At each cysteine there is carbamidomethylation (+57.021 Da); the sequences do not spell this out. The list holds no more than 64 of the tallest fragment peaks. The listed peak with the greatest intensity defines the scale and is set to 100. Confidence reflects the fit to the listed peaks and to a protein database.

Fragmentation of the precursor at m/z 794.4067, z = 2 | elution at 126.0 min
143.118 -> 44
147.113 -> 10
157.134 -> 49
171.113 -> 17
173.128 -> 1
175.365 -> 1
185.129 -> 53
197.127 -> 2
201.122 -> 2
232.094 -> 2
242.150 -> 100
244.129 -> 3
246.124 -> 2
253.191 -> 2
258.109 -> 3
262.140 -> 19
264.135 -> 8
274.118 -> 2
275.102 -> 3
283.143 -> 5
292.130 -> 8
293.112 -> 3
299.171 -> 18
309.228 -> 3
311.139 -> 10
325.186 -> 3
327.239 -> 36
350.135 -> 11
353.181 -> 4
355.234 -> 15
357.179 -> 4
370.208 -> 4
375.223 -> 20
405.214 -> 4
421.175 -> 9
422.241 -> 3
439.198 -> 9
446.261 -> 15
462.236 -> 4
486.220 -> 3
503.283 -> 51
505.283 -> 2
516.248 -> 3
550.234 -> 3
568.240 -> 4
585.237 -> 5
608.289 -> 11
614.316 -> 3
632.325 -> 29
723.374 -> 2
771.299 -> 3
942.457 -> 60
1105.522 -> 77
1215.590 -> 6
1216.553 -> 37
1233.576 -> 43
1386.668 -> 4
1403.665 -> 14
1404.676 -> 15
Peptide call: ALGIQYFYEGALDK
Confidence: very strong, 99%
Mods: none | Molecular formula: C75H110N16O22 | Precursor error: +0.5 ppm | Bond coverage: 11 of 13 | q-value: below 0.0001 | Observed mass: 1586.799 Da | Order not shown by the fragments: A1-L2, F7-Y8
Ions assigned: y1 = 147.113, y2 = 262.140, y3 = 375.223, y4 = 446.261, y5 = 503.283, y6 = 632.325, y8 = 942.457, y9 = 1105.522, y10 = 1233.576, b2 = 185.129, b3 = 242.150, b4 = 355.234, y2-18 = 244.129, y6-18 = 614.316, y10-17 = 1216.553, y10-18^2 = 608.289, y12-17 = 1386.668, a2 = 157.134, a4 = 327.239, int LG-28 = 143.118, int LG = 171.113, int EGA = 258.109, int QY-28 = 264.135, int YE-18 = 275.102, int YF-28 = 283.143, int QY = 292.130, int YE = 293.112, int GIQ = 299.171, int YF = 311.139, int YEG = 350.135, int GALD = 357.179, int IQY = 405.214, int YEGA = 421.175, int QYF = 439.198, int GIQY = 462.236

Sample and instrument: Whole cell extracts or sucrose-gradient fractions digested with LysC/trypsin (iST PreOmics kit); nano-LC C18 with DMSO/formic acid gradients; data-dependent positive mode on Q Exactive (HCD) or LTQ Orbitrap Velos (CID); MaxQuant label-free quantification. The sample: organism: Bdellovibrio bacteriovorus; material: cells; extract: whole cell extract; method: Q Exactive, HCD, 120 min gradient. The sample was digested using trypsin. For these spectra the fragmentation method was HCD.